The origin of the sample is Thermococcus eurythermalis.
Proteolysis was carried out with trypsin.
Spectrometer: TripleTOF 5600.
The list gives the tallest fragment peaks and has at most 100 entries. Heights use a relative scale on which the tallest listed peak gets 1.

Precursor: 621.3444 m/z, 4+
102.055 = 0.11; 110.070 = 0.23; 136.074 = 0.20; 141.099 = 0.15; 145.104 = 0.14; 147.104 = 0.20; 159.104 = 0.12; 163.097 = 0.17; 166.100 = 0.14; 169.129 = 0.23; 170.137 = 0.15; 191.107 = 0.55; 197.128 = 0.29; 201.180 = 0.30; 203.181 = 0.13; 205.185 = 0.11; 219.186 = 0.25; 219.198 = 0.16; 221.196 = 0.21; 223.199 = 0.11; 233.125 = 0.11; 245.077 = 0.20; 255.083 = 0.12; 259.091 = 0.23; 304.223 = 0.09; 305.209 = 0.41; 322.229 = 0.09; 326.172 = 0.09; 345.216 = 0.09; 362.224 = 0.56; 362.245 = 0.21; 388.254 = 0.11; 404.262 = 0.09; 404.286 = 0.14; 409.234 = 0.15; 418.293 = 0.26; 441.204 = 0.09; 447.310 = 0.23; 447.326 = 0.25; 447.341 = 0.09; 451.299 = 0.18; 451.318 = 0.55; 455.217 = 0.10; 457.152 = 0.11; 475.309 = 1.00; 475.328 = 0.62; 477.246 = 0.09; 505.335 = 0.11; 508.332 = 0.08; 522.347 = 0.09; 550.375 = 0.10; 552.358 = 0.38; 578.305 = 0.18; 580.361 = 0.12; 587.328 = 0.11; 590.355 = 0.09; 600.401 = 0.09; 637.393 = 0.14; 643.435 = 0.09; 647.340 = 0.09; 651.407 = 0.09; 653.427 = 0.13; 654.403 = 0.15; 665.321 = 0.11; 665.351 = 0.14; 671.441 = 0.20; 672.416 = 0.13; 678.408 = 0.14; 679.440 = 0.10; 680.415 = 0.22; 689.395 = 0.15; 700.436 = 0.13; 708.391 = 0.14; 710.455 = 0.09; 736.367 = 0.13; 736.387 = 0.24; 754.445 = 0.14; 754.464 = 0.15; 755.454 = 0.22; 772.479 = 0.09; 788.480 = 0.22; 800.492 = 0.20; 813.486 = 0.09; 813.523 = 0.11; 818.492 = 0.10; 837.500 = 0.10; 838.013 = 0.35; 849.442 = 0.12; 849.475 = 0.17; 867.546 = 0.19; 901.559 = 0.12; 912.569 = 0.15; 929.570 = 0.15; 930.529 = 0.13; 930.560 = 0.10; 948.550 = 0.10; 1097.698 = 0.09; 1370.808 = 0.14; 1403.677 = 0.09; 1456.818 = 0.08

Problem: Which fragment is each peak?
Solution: 451.318 -> y1 +K[iTRAQ8plex] | 552.358 -> y2 +T | 754.464 -> y4 +TT | 867.546 -> y5 +I | 475.328 -> b2 +[iTRAQ8plex]-GL | 671.441 -> b4 +PV | 800.492 -> b5 +E | 1403.677 -> b10 | 653.427 -> b4-18 | 447.326 -> a2 | 102.055 -> imm(E)

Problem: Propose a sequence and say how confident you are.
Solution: [iTRAQ8plex]-GLPVEETEDELVITTTK[iTRAQ8plex] [near certain]

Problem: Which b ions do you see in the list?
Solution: b2, b4, b5 and b10.

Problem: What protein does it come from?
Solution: DNA-directed RNA polymerase subunit Rpo3 (rpo3, A0A097QTK5), residues 180 to 196.

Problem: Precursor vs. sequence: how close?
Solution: -7.7 ppm, based on a calculated m/z of 621.3492.

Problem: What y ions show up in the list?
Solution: y1, y2, y4 and y5.